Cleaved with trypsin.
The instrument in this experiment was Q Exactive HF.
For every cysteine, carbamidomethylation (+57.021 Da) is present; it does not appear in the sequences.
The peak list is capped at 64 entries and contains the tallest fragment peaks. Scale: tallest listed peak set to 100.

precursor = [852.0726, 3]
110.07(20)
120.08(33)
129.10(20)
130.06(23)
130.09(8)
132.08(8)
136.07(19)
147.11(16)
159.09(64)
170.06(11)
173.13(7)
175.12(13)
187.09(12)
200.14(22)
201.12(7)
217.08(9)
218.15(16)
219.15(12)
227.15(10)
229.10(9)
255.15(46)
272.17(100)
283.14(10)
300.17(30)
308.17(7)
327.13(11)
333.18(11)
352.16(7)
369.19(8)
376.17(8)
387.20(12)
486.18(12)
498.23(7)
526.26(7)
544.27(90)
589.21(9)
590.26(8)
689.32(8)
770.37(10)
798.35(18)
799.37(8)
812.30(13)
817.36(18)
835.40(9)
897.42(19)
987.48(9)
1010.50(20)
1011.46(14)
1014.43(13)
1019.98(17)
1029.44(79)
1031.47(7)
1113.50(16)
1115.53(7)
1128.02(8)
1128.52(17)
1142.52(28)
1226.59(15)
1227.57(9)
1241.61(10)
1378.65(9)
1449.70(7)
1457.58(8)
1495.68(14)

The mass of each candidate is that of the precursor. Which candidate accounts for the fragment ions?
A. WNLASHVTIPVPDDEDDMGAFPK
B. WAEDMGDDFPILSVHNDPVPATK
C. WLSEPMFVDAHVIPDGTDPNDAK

C. In terms of matched b and y ions, the counts are 1 for A, 1 for B and 14 for C.

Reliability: confident
Interpreted peaks:
- imm. H, 110.07
- imm. F, 120.08
- y1-H2O, 129.10
- y1-NH3, 130.09
- y1, 147.11
- imm. W, 159.09
- y2-NH3, 201.12
- int SE, 217.08
- y2, 218.15
- int PM, 229.10
- a2, 272.17
- b2, 300.17
- int AHV, 308.17
- int DPN, 327.13
- y3, 333.18
- b3-H2O, 369.19
- int PMF, 376.17
- b3, 387.20
- b4-H2O, 498.23
- y5-H2O, 526.26
- y5, 544.27
- int PMFVD, 590.26
- y8, 817.36
- y17-NH3 2+, 897.42
- y19 2+, 1019.98
- y10, 1029.44
- y21 2+, 1128.02
- y21 2+ isotope, 1128.52
- y11, 1142.52
- y12, 1241.61
- y13, 1378.65
- y14, 1449.70